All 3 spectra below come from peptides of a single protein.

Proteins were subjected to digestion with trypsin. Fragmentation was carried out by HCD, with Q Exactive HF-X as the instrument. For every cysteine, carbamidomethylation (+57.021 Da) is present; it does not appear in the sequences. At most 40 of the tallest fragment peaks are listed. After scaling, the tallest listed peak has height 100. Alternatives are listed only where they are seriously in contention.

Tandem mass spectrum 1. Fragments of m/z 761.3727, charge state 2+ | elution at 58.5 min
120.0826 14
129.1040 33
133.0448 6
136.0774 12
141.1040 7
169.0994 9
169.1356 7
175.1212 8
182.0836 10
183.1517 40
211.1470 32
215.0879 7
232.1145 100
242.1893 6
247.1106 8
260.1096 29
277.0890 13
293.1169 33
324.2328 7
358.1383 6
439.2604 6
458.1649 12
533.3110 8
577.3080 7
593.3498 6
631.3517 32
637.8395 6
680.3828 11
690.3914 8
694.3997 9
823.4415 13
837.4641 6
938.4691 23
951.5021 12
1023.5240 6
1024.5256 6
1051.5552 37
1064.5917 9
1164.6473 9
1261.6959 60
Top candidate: IKGYDIFNLM(ox)EY - 90%
Assigned peaks: y2-H2O = 293.1169 | Imm-F = 120.0826 | b8 = 951.5021 | Imm-Y = 136.0774 | y3 = 458.1649 | y1 = 182.0836 | b9 = 1064.5917 | b6 = 690.3914 | b5 = 577.3080 | b7 = 837.4641 | b2 = 242.1893

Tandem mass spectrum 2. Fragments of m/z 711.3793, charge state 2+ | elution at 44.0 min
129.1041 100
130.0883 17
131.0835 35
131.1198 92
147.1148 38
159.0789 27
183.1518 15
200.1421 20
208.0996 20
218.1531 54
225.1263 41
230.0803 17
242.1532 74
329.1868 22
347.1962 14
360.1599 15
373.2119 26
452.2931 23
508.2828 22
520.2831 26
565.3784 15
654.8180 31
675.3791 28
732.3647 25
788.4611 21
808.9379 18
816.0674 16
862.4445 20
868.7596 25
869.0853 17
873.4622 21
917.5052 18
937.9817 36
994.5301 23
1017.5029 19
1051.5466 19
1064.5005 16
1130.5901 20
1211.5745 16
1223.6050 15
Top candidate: KYIADVPDFPEK - 99%
Assigned peaks: y1-H2O = 129.1041 | y1 = 147.1148 | y4 = 520.2831 | y3 = 373.2119 | y6 = 732.3647 | y10 = 1130.5901 | y9 = 1017.5029 | y1-NH3 = 130.0883
Likely interfering peptide: LPFDSPEQPYTK, charge 2, m/z 711.36; its peaks: y4 = 508.2828 | y7 = 862.4445 | y9 = 1064.5005 | y10 = 1211.5745

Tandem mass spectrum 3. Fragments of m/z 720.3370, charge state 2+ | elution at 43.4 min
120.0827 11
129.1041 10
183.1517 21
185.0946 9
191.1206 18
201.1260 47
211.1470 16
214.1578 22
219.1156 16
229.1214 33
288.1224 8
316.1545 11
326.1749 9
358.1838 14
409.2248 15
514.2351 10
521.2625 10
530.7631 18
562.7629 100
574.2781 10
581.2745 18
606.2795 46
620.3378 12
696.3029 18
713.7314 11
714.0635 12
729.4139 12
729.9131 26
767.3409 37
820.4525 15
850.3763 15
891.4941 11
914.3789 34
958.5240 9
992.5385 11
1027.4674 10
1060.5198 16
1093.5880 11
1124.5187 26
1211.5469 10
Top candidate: DISPLM(ox)ADGDAYR - 99%
Assigned peaks: y10²⁺ = 562.7629 | a2 = 201.1260 | y11²⁺ = 606.2795 | y7 = 767.3409 | y8 = 914.3789 | b2 = 229.1214 | y10 = 1124.5187 | int. PL-CO = 183.1517 | y10-CH4SO²⁺ = 530.7631 | y5 = 581.2745 | y6 = 696.3029 | y10-CH4SO = 1060.5198 | int. PL = 211.1470 | y8-CH4SO = 850.3763 | y3 = 409.2248 | int. PLM(ox) = 358.1838 | b3 = 316.1545 | y9 = 1027.4674 | y9²⁺ = 514.2351 | y11-CH4SO²⁺ = 574.2781 | y11 = 1211.5469 | int. SP = 185.0946
Likely interfering peptide: AFETTASLVGSTEK, charge 2, m/z 720.87; its peaks: b2 = 219.1156 | y5 = 521.2625 | y8 = 820.4525 | y9 = 891.4941 | y10 = 992.5385 | y11 = 1093.5880

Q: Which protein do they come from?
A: Adenine phosphoribosyltransferase (apt, A0AAW9JNY2, Carnobacterium maltaromaticum).

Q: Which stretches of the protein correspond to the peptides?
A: KYIADVPDFPEK (5-16), DISPLMADGDAYR (22-34), IKGYDIFNLMEY (159-170).

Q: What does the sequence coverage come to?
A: Covered residues: 37/170 (22%).